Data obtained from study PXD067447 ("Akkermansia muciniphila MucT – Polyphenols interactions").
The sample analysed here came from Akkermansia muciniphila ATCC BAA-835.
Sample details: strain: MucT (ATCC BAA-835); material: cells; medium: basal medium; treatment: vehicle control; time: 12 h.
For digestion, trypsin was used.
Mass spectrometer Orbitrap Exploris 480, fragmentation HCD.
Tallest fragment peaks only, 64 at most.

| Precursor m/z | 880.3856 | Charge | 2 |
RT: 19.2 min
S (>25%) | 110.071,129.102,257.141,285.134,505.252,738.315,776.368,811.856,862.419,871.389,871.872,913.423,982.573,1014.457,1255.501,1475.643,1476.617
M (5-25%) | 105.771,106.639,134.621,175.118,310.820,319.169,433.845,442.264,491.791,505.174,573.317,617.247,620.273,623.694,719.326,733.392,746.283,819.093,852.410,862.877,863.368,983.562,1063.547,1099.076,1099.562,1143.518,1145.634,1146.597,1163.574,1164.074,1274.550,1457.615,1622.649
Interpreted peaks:
175.118  y(1) +R
319.169  y(3) +GS
505.252  y(4) +W
620.273  y(5) +D
776.368  y(7) +GV
913.423  y(8) +H
1014.457  y(9) +T
1143.518  y(10) +E
1274.550  y(11) +M
1475.643  y(13) +SN
738.315  y(13)(2+)
811.856  y(14)(2+) +F
285.134  b(2) +HF
617.247  b(5) +SNM
746.283  b(6) +E
1255.501  b(11)
1457.615  y(13)-H2O
257.141  a(2)
871.389  prec-H2O(2+)
871.872  prec-NH3(2+)
110.071  immonium H
Best candidate: HFSNMETHGVDWGSR
Certainty: firm, 99%
Precursor error: +1.9 ppm; Matched intensity: 64%; Bond coverage: 11 of 14; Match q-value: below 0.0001; Observed mass: 1758.757 Da